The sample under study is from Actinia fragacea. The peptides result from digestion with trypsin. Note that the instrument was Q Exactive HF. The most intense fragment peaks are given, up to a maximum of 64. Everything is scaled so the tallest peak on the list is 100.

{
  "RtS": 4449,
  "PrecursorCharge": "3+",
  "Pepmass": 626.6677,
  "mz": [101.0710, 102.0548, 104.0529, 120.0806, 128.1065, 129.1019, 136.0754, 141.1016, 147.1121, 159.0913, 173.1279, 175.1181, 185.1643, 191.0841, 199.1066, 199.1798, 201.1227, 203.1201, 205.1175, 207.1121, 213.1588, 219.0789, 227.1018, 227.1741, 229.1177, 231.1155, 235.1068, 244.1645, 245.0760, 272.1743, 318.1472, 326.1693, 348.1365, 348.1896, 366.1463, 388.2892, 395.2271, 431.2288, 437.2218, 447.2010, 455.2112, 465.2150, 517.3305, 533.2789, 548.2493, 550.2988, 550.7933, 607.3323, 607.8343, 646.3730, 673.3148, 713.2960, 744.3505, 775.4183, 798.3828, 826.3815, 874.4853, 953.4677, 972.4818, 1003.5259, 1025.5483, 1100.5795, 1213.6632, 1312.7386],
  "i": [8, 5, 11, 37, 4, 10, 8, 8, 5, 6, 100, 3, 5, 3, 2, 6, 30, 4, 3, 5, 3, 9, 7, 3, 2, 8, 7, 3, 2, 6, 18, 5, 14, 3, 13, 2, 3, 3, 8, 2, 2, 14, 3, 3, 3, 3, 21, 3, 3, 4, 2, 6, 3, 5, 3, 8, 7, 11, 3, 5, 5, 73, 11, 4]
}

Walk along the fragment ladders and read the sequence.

Precursor record: m/z 626.6677 | charge 3+ | neutral mass 1876.981 Da.

y-ion series, C-terminus onward, starting at 19.018 (water plus a proton):
y1 147.1121: +128.0943 = K
y3 388.2892: +241.1771 = a gap that may be K + L/I (this step gives no order)
y4 517.3305: +129.0413 = E
y5 646.3730: +129.0425 = E
y6 775.4183: +129.0453 = E
y7 874.4853: +99.0670 = V
y8 1003.5259: +129.0406 = E
y9 1100.5795: +97.0536 = P
y10 1213.6632: +113.0837 = L/I
y11 1312.7386: +99.0754 = V
Subtracting the last y ion from MH+: 565.25 = an unread stretch

Beginning at a proton (1.007), read the b ions from the N-terminus:
b2 201.1227: +200.1154 = a gap that may be L/I + S, or T + V (this step gives no order)
b3 348.1896: +147.0669 = F

b 348.1896 plus y 1312.7386 differs from the neutral mass plus two protons by 218.07 = a gap that may be A + M(+15.99), or M + S (this step gives no order)

So far the sequence reads [200.1154 Da]F[218.07 Da]VLPEVEEE[241.1771 Da]K, with masses in place of the unread parts. Read L as L or I.

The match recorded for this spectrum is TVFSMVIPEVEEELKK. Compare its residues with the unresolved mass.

TV weighs 200.116, for the gap of 200.1154.
SM weighs 218.073, for the gap of 218.07.
LK weighs 241.179, for the gap of 241.1771.
The peptide's calculated mass is 1876.986 Da.

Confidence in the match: firm
Labelled peaks:
* 147.1121 = y1
* 388.2892 = y3
* 517.3305 = y4
* 646.3730 = y5
* 775.4183 = y6
* 874.4853 = y7
* 1003.5259 = y8
* 1100.5795 = y9
* 550.7933 = y9^2+
* 1213.6632 = y10
* 607.3323 = y10^2+
* 1312.7386 = y11
* 201.1227 = b2
* 348.1896 = b3
* 129.1019 = y1-H2O
* 548.2493 = b5-H2O
* 173.1279 = a2
* 185.1643 = internal VI-CO
* 191.0841 = internal SM-CO
* 199.1066 = internal PE-CO
* 203.1201 = internal MV-CO
* 207.1121 = internal FS-CO
* 213.1588 = internal VI
* 219.0789 = internal SM
* 227.1018 = internal PE
* 229.1177 = internal EV
* 231.1155 = internal MV
* 235.1068 = internal FS
* 318.1472 = internal SMV
* 326.1693 = internal PEV
* 348.1365 = internal FSM-H2O
* 366.1463 = internal FSM
* 431.2288 = internal SMVI
* 455.2112 = internal PEVE
* 465.2150 = internal VFSM
* 713.2960 = internal PEVEEE
* 102.0548 = imm. E
* 104.0529 = imm. M
* 120.0806 = imm. F
* 607.8343 = y10^2+ isotope